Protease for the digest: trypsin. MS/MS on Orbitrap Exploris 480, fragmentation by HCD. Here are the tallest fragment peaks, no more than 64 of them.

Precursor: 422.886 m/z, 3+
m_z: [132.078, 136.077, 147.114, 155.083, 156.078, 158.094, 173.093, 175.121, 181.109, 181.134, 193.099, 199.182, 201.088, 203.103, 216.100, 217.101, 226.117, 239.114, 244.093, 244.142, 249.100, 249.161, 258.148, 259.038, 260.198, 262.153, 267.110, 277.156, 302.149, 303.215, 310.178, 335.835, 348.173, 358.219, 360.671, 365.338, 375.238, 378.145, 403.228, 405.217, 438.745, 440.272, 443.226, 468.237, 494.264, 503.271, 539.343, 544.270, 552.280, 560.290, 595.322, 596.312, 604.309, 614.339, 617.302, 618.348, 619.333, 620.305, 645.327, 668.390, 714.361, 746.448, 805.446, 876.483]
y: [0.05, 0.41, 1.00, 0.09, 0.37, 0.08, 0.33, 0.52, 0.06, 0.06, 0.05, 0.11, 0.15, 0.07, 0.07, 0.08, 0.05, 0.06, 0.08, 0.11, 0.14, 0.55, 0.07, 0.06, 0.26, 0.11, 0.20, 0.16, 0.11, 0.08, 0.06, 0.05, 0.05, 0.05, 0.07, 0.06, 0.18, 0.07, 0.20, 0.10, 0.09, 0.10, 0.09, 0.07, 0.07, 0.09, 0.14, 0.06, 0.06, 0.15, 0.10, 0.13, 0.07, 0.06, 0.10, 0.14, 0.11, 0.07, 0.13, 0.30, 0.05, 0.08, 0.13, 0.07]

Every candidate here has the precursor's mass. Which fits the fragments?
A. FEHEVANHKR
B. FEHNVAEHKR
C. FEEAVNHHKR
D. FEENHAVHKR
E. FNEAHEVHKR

Answer E: FNEAHEVHKR. The number of matched b and y ions is 4 for A, 4 for B, 4 for C, 5 for D and 11 for E.

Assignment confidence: 99%
What each peak is: 158.094 -> y1-NH3 | 175.121 -> y1 | 303.215 -> y2 | 403.228 -> y6++ | 438.745 -> y7++ | 440.272 -> y3 | 494.264 -> y8-H2O++ | 503.271 -> y8++ | 539.343 -> y4 | 560.290 -> y9++ | 668.390 -> y5 | 805.446 -> y6 | 876.483 -> y7